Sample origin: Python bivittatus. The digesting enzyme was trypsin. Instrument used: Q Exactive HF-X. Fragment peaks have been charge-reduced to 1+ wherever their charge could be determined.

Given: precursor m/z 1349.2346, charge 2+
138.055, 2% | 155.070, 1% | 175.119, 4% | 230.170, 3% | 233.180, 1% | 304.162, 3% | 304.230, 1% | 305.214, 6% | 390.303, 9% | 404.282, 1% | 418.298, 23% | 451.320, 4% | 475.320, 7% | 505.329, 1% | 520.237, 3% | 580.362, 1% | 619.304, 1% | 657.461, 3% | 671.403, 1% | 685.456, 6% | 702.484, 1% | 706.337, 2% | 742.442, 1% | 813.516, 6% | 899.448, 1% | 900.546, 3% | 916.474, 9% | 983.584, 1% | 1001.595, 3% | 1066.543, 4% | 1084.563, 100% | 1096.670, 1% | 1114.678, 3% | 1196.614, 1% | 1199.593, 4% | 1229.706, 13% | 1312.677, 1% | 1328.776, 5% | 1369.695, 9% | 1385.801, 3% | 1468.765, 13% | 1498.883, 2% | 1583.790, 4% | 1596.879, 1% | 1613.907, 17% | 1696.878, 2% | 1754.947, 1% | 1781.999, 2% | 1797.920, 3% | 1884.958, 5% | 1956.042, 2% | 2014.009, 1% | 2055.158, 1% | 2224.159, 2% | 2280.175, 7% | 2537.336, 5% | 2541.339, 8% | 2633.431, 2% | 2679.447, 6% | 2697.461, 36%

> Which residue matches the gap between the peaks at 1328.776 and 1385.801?
Gap 57.025: glycine (G), residue mass 57.021.

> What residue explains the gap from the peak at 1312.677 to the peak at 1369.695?
A residue mass of 57.021, that of glycine (G), matches the observed gap of 57.018.

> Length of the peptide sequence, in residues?
The peptide has 23 residues.

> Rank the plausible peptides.
[+304.2071]-IGPLQSTLDVGLDPAPLSVSEER
Confidence: almost certain, 99%

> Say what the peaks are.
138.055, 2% [unknown] | 155.070, 1% [unknown] | 175.119, 4% [y1] | 230.170, 3% [unknown] | 233.180, 1% [unknown] | 304.162, 3% [y2] | 304.230, 1% [unknown] | 305.214, 6% [whole tag] | 390.303, 9% [a1] | 404.282, 1% [unknown] | 418.298, 23% [b1] | 451.320, 4% [unknown] | 475.320, 7% [b2] | 505.329, 1% [unknown] | 520.237, 3% [y4] | 580.362, 1% [unknown] | 619.304, 1% [y5] | 657.461, 3% [a4] | 671.403, 1% [unknown] | 685.456, 6% [b4] | 702.484, 1% [unknown] | 706.337, 2% [y6] | 742.442, 1% [unknown] | 813.516, 6% [b5] | 899.448, 1% [unknown] | 900.546, 3% [b6] | 916.474, 9% [y8] | 983.584, 1% [b7-18] | 1001.595, 3% [b7] | 1066.543, 4% [y10-18] | 1084.563, 100% [y10] | 1096.670, 1% [b8-18] | 1114.678, 3% [b8] | 1196.614, 1% [unknown] | 1199.593, 4% [y11] | 1229.706, 13% [b9] | 1312.677, 1% [y12] | 1328.776, 5% [b10] | 1369.695, 9% [y13] | 1385.801, 3% [b11] | 1468.765, 13% [y14] | 1498.883, 2% [b12] | 1583.790, 4% [y15] | 1596.879, 1% [b13-17] | 1613.907, 17% [b13] | 1696.878, 2% [y16] | 1754.947, 1% [unknown] | 1781.999, 2% [b15] | 1797.920, 3% [y17] | 1884.958, 5% [y18] | 1956.042, 2% [unknown] | 2014.009, 1% [unknown] | 2055.158, 1% [unknown] | 2224.159, 2% [unknown] | 2280.175, 7% [y22] | 2537.336, 5% [unknown] | 2541.339, 8% [unknown] | 2633.431, 2% [unknown] | 2679.447, 6% [unknown] | 2697.461, 36% [p]